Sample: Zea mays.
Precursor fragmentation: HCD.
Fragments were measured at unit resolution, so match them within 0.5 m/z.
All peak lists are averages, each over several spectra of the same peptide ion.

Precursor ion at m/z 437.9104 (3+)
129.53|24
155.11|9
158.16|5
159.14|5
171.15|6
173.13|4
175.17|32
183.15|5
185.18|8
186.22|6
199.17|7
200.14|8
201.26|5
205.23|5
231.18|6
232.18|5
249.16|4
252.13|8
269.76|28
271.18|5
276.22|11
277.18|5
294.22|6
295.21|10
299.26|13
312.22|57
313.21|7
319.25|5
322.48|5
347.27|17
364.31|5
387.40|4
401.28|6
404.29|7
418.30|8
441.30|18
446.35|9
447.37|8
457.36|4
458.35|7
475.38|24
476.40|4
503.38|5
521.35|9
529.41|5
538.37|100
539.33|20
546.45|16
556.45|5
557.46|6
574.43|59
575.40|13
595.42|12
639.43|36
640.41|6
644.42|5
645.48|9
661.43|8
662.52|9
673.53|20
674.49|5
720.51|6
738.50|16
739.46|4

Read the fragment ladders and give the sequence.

A precursor at m/z 437.9104 with charge 3+ means a neutral mass of 1310.709 Da.

y ions in order from the C-terminus, measured from water plus a proton (19.018):
y1 175.17: +156.15 = R
y2 312.22: +137.05 = H
y3 441.30: +129.08 = E
y4 538.37: +97.07 = P
y5 639.43: +101.06 = T
y6 738.50: +99.07 = V
Delta (MH+ - last y): 573.22 = an open gap

b ladder from the N-terminus, baseline proton = 1.007:
b2 276.22: +275.21 = maybe F + K/Q, or K/Q + M(+15.99); order not shown
b? 404.29: +128.07 = maybe K/Q, or A + G; order not shown
b? 475.38: +71.09 = A
b? 574.43: +99.05 = V
b? 673.53: +99.10 = V

The steps fix <275.21><128.07>AVVTPEHR, where a mass stands for residues that they leave open.

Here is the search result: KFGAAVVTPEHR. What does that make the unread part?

Gap 275.21 -> KF (275.163)
Gap 128.07 -> GA (128.059)
The whole peptide comes to 1310.710 Da, against 1310.709 measured.

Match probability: 0.99
Annotated peaks: 538.37 (y4) | 574.43 (b6) | 312.22 (y2) | 639.43 (y5) | 175.17 (y1) | 269.76 (y4²⁺) | 475.38 (b5) | 673.53 (b7) | 539.33 (y4 M+1) | 441.30 (y3) | 738.50 (y6) | 575.40 (b6 M+1) | 276.22 (b2) | 295.21 (y2-NH3) | 521.35 (y4-NH3) | 458.35 (b5-NH3) | 404.29 (b4) | 640.41 (y5 M+1) | 294.22 (y2-H2O) | 556.45 (b6-H2O) | 674.49 (b7 M+1) | 739.46 (y6 M+1) | 476.40 (b5 M+1) | 457.36 (b5-H2O)